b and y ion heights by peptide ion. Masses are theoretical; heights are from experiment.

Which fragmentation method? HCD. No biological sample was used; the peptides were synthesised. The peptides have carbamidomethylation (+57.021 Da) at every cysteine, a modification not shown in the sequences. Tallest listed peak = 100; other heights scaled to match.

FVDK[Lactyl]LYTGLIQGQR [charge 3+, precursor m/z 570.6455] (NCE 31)
(175.119, 52) (y1)
(244.632, 8) (y4++)
(247.144, 9) (b2)
(301.174, 10) (y5++)
(338.189, 1) (b5++)
(360.199, 74) (y3)
(362.171, 4) (b3)
(386.227, 5) (y7++)
(470.245, 14) (b7++)
(488.258, 100) (y4)
(498.755, 4) (b8++)
(555.297, 8) (b9++)
(562.287, 33) (b4)
(601.342, 73) (y5)
(675.371, 22) (b5)
(675.869, 1) (b11++)
(714.426, 14) (y6)
(732.396, 10) (y12++)
(771.447, 29) (y7)
(838.435, 13) (b6)
(872.495, 19) (y8)
(939.482, 4) (b7)
(996.504, 8) (b8)
(1035.558, 2) (y9)
(1109.588, 1) (b9)
(1148.642, 2) (y10)
(1222.672, 1) (b10)

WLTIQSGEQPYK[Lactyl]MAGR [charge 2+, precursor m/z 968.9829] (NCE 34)
(175.119, 64) (y1)
(232.140, 14) (y2)
(300.171, 44) (b2)
(303.178, 25) (y3)
(401.218, 36) (b3)
(434.218, 23) (y4)
(634.334, 10) (y5)
(894.450, 76) (y7)
(1022.509, 28) (y8)
(1151.551, 14) (y9)
(1208.573, 35) (y10)
(1295.605, 100) (y11)
(1423.663, 57) (y12)
(1536.748, 25) (y13)
(1637.795, 28) (y14)

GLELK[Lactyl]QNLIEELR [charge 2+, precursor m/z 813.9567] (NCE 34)
(171.113, 66) (b2)
(175.119, 57) (y1)
(288.203, 38) (y2)
(300.155, 24) (b3)
(417.246, 16) (y3)
(546.288, 35) (y4)
(659.372, 33) (y5)
(772.456, 17) (y6)
(886.499, 44) (y7)
(1014.558, 100) (y8)
(1214.674, 61) (y9)

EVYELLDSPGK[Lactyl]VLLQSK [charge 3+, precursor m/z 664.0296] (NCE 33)
(147.113, 22) (y1)
(181.605, 5) (y3++)
(229.118, 42) (b2)
(234.145, 41) (y2)
(362.203, 36) (y3)
(392.182, 14) (b3)
(444.282, 4) (y7++)
(475.287, 63) (y4)
(521.224, 28) (b4)
(521.319, 100) (y9++)
(564.835, 10) (y10++)
(588.372, 80) (y5)
(634.308, 30) (b5)
(652.324, 2) (b11++)
(687.440, 83) (y6)
(747.392, 11) (b6)
(862.419, 7) (b7)
(887.556, 22) (y7)
(944.578, 44) (y8)
(949.451, 12) (b8)
(1041.630, 46) (y9)
(1128.662, 14) (y10)
(1243.689, 14) (y11)
(1356.773, 5) (y12)

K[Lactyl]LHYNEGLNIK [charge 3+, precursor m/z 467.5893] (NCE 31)
(147.113, 71) (y1)
(187.624, 2) (y3++)
(226.137, 8) (b3++)
(244.166, 8) (y4++)
(260.197, 41) (y2)
(272.676, 1) (y5++)
(307.668, 3) (b4++)
(314.207, 12) (b2)
(337.198, 1) (y6++)
(364.690, 46) (b5++)
(374.240, 46) (y3)
(394.219, 1) (y7++)
(429.211, 19) (b6++)
(451.266, 93) (b3)
(457.722, 6) (b7++)
(475.751, 1) (y8++)
(487.324, 34) (y4)
(514.264, 2) (b8++)
(544.280, 22) (y9++)
(544.345, 100) (y5)
(571.285, 3) (b9++)
(600.822, 15) (y10++)
(614.330, 21) (b4)
(627.828, 1) (b10++)
(673.388, 32) (y6)
(728.373, 35) (b5)
(787.431, 17) (y7)
(857.415, 5) (b6)
(914.437, 20) (b7)
(950.494, 12) (y8)
(1027.521, 8) (b8)
(1141.564, 6) (b9)

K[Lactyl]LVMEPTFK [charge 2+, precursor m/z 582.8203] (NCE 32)
(147.113, 40) (y1)
(294.181, 20) (y2)
(311.166, 9) (y5++)
(314.207, 48) (b2)
(385.709, 1) (b6++)
(395.229, 4) (y3)
(413.276, 39) (b3)
(492.282, 70) (y4)
(509.768, 1) (b8++)
(544.316, 2) (b4)
(621.324, 18) (y5)
(673.359, 5) (b5)
(752.365, 43) (y6)
(770.412, 2) (b6)
(851.433, 100) (y7)
(871.459, 1) (b7)
(964.517, 24) (y8)

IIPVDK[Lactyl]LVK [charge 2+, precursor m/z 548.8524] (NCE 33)
(147.113, 15) (y1)
(227.175, 14) (b2)
(246.181, 4) (y2)
(359.265, 4) (y3)
(435.768, 96) (y7++)
(559.381, 10) (y4)
(674.408, 39) (y5)
(773.477, 27) (y6)
(870.529, 100) (y7)